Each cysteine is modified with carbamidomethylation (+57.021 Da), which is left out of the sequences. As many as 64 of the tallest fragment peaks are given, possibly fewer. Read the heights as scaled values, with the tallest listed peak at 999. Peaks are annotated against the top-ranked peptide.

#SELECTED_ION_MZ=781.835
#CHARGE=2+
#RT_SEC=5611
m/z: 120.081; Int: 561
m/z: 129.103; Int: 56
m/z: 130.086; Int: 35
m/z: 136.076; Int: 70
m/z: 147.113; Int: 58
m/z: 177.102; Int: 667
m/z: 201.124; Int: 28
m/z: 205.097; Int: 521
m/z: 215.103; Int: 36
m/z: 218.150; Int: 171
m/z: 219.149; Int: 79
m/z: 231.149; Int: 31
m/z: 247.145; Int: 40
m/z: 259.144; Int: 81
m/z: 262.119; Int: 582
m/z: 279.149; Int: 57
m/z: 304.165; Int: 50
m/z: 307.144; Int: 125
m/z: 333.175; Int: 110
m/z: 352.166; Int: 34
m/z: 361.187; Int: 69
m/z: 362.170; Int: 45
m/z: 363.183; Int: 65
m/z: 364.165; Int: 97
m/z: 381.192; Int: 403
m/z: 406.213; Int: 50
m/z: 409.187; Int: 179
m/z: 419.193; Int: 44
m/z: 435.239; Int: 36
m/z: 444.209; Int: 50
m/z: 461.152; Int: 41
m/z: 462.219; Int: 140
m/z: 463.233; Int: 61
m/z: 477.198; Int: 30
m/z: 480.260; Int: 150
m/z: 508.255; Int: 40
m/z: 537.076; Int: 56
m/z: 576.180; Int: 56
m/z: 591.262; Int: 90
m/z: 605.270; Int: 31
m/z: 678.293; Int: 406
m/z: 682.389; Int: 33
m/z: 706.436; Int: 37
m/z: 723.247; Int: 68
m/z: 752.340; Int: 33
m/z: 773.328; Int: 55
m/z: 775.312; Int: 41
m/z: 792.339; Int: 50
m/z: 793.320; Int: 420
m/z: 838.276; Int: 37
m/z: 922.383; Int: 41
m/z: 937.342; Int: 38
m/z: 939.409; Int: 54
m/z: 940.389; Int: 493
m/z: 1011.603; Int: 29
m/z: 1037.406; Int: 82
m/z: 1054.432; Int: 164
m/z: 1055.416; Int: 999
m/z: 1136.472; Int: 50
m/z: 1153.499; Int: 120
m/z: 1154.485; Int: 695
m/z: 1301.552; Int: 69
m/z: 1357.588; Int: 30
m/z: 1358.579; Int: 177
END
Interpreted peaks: {"147.113": "y_1+ +K", "218.150": "y_2+ +A", "333.175": "y_3+ +D", "462.219": "y_4+ +E", "591.262": "y_5+ +E", "678.293": "y_6+ +S", "793.320": "y_7+ +N[Deamidated]", "940.389": "y_8+ +F", "1055.416": "y_9+ +D", "1154.485": "y_10+ +V", "1301.552": "y_11+ +F", "1358.579": "y_12+ +G", "205.097": "b_2+ +GF", "262.119": "b_3+ +G", "409.187": "b_4+ +F", "508.255": "b_5+ +V", "129.103": "y_1-H2O+", "130.086": "y_1-NH3+", "201.124": "y_2-NH3+", "444.209": "y_4-H2O+", "775.312": "y_7-H2O+", "922.383": "y_8-H2O+", "1037.406": "y_9-H2O+", "1136.472": "y_10-H2O+", "605.270": "b_6-H2O+", "752.340": "b_7-H2O+", "177.102": "a_2+", "381.192": "a_4+", "480.260": "a_5+", "773.328": "p-NH3++", "215.103": "internal-VD", "219.149": "internal-FV-CO", "247.145": "internal-FV", "304.165": "internal-GFV", "352.166": "internal-FGF", "362.170": "internal-FVD", "419.193": "internal-GFVD", "461.152": "internal-N[Deamidated]SEE", "477.198": "internal-VDFN[Deamidated]", "120.081": "Imm-F"}
Candidate: GFGFVDFN[Deamidated]SEEDAK (prob. 0.99)
Modified residues: deamidation on N8
Molecular formula: C70H95N15O26
Theoretical neutral mass: 1561.6573 Da
Intensity explained: 84%
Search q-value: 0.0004
From protein: Nucleolin (Ncl, P09405)
Taxon: Mus musculus
Neutral mass: 1561.655 Da

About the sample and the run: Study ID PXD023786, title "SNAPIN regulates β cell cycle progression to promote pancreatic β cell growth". Organism: Mus musculus. Sample details: strain: Min6; material: pancreatic beta cell line cells; treatment: anti-Flag pull-down; extract: Flag immunoprecipitation eluate. The digesting enzyme was trypsin. Instrument and fragmentation method: Orbitrap Fusion Lumos, HCD.